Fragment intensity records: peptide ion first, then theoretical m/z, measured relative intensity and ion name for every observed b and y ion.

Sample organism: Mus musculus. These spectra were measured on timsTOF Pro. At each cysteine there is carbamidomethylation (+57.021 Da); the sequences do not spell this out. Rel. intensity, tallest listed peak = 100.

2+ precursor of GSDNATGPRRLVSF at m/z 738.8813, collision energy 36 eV
374.131	92	b4
445.168	85	b5
603.237	71	b7
621.372	39	y5
856.391	100	b9
874.526	82	y7
931.547	33	y8

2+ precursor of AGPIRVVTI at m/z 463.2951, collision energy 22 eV
495.304	31	b5
587.388	88	y5
594.372	43	b6
693.441	70	b7
700.472	100	y6
794.488	69	b8
797.524	33	y7
854.546	27	y8

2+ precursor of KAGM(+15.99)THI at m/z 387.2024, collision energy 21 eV
370.208	22	y3
404.196	18	b4
505.244	16	b5
517.244	22	y4
574.265	69	y5
642.303	27	b6
645.302	100	y6

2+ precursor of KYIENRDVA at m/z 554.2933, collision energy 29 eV
405.250	34	b3
460.251	25	y4
574.294	100	y5
648.335	19	b5
703.337	63	y6
816.421	83	y7
979.484	47	y8

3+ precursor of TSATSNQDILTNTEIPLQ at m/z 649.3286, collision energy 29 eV
357.213	100	y3
448.204	49	b5
470.297	35	y4
562.247	34	b6
599.340	16	y5
690.305	47	b7
700.388	47	y6
805.332	54	b8
814.430	6	y7
915.478	25	y8
918.416	17	b9
1031.500	6	b10

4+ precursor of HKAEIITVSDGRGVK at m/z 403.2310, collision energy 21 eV
303.203	16	y3
359.696	24	y7++
409.230	34	y8++
459.754	44	y9++
466.241	22	b4
516.296	34	y10++
516.325	32	y5
579.325	46	b5
631.352	33	y6
637.359	21	y12++
692.409	11	b6
718.384	100	y7
793.457	25	b7
817.453	38	y8
918.500	18	y9

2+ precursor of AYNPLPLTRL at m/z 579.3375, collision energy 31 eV
349.151	29	b3
389.251	17	y3
446.203	13	b4
502.335	10	y4
559.287	12	b5
599.388	100	y5
712.472	17	y6
769.424	6	b7
809.524	75	y7
923.567	16	y8
1026.573	11	b9

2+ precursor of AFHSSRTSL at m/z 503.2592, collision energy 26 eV
356.172	35	b3
443.204	14	b4
476.283	19	y4
530.236	15	b5
563.315	31	y5
650.347	100	y6
686.337	5	b6
787.385	13	b7
787.406	45	y7
874.417	7	b8
934.474	14	y8

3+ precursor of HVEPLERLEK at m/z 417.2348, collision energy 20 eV
366.177	55	b3
389.239	22	y3
442.764	77	y7++
463.230	17	b4
487.775	35	b8++
507.285	36	y8++
545.341	42	y4
552.296	100	b9++
556.819	39	y9++
576.314	18	b5
674.383	51	y5
705.357	28	b6
787.467	37	y6
884.520	39	y7
1013.563	13	y8

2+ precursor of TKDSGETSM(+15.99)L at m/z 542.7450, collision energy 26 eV
345.177	74	b3
366.169	61	y3
432.209	69	b4
467.217	54	y4
489.230	49	b5
596.260	28	y5
618.273	57	b6
653.281	58	y6
719.321	68	b7
740.313	30	y7
806.353	54	b8
855.340	46	y8
953.388	44	b9
983.435	100	y9

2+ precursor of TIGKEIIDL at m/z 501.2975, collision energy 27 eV
360.213	37	y3
400.255	16	b4
473.297	30	y4
529.298	30	b5
602.340	20	y5
642.382	62	b6
730.435	8	y6
755.466	45	b7
787.456	100	y7
870.493	38	b8
900.540	25	y8

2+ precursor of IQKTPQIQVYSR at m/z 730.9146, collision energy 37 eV
370.245	53	b3
425.214	36	y3
471.293	100	b4
524.283	33	y4
568.345	29	b5
652.341	55	y5
696.404	14	b6
765.425	20	y6
809.488	18	b7
893.484	17	y7
937.547	22	b8
990.537	81	y8
1036.615	21	b9
1091.584	34	y9